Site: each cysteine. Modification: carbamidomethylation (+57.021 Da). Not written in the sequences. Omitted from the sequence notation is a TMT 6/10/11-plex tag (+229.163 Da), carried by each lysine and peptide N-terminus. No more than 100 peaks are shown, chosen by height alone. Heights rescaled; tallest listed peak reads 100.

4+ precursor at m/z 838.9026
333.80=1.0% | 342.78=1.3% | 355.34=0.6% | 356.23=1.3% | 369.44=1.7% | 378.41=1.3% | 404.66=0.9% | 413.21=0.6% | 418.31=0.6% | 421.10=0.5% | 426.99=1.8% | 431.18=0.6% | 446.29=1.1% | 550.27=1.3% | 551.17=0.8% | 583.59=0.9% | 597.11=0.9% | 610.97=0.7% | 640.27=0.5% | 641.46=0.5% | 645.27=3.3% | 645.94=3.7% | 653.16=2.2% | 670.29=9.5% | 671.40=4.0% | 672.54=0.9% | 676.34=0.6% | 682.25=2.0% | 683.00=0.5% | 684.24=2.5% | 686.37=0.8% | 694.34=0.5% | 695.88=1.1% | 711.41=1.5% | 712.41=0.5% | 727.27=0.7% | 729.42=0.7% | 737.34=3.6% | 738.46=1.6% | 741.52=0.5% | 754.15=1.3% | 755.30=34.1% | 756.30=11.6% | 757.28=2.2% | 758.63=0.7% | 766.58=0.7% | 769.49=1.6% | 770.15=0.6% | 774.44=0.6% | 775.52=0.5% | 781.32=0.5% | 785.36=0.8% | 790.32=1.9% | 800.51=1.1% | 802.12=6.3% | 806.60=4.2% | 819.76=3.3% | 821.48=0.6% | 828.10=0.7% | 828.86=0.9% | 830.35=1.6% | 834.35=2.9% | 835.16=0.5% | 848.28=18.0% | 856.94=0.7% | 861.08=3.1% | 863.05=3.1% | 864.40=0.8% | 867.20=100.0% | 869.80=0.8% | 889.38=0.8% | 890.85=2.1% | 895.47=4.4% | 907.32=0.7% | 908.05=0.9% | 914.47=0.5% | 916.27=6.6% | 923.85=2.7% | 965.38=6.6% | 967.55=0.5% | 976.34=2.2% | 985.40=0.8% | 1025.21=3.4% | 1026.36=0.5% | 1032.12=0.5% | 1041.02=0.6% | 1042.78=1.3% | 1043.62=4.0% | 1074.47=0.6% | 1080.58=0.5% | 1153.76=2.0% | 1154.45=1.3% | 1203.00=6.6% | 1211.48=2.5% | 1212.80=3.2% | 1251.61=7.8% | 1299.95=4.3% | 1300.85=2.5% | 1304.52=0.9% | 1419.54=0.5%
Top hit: SEHTAPPPEEPTDKS[Phospho]PEAEDPLGVER, 0.85 or SEHTAPPPEEPT[Phospho]DKSPEAEDPLGVER, 0.10
Mods: phosphorylation on S15 | Formula: C135[13C]8H225N34[15N]2O54P | Theoretical neutral mass: 3351.5914 Da | Precursor error: -3.0 ppm | Matched intensity: 52% | Cleavages seen: 4 of 25 | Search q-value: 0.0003 | From protein: Zinc finger protein 512B (ZNF512B, Q96KM6) | Measured neutral mass: 3351.581 Da | Order not fixed by the main ion series: S1-T4, P6-E10, P11-D20, P21-R26
Fragment annotation (best match): y6 (670.29) | y6 isotope (671.40) | b15-H3PO4(3+) (682.25) | b4 (684.24) | b5 (755.30) | b5 isotope (756.30) | y13-H3PO4(2+) (819.76) | y21(3+) (867.20) | y16(2+) (1025.21) | y19-H3PO4(2+) (1153.76) | y21(2+) (1299.95)

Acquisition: The sample derives from Homo sapiens. Experimental condition: strain: HEK293T; material: cells; extract: phosphopeptide enrichment (Fe-NTA); fraction: 4. Proteins were digested with trypsin. Run on Orbitrap Fusion Lumos, fragmented with CID. Fragment tolerance: 0.5 m/z.